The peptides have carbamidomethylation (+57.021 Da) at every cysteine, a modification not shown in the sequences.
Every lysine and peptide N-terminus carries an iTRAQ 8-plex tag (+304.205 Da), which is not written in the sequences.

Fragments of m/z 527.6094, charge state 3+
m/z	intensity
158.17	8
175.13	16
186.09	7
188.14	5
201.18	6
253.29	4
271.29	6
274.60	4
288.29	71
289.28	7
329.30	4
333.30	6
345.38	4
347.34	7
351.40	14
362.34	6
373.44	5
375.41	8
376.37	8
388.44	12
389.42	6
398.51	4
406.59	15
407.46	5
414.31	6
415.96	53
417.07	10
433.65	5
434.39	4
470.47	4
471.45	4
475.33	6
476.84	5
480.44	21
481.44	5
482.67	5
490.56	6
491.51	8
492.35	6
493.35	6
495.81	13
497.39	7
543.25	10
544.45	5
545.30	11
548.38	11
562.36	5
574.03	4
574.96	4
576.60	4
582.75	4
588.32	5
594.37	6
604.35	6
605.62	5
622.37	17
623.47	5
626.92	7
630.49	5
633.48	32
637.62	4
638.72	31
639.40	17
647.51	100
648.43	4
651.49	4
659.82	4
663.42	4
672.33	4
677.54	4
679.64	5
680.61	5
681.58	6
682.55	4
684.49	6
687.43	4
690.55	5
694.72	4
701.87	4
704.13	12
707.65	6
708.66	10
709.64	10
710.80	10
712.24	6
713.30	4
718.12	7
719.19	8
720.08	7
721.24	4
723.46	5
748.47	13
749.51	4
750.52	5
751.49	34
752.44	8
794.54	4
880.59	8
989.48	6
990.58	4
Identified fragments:
175.13  y1
288.29  y2
545.30  y4
351.40  y5++
415.96  y6++
480.44  y7++
493.35  b2
622.37  b3
751.49  b4
880.59  b5
647.51  b8++
704.13  b9++
638.72  b8-H2O++ or b8-NH3++
623.47  b3 M+1
752.44  b4 M+1
Sequence: TSEEERQELR (prob. 99%)
Molecular formula: C57[13C]7H109N20[15N]O25
Mass error: -2.8 ppm
Share of listed intensity explained: 43%
Bonds covered: 7 of 9
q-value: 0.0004
Order not shown by the fragments: T1-S2, Q7-E8

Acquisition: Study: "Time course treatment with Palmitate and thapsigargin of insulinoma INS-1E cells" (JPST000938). Taxon: Rattus rattus. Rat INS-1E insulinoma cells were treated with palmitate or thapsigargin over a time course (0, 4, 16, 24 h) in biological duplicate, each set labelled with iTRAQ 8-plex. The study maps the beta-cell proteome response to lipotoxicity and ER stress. Experimental condition: material: INS-1E insulinoma cells; strain: INS-1E. Proteins were proteolysed with trypsin. Mass spectrometer LTQ Orbitrap Velos, fragmentation CID. Expect fragment mass errors of up to 0.5 m/z.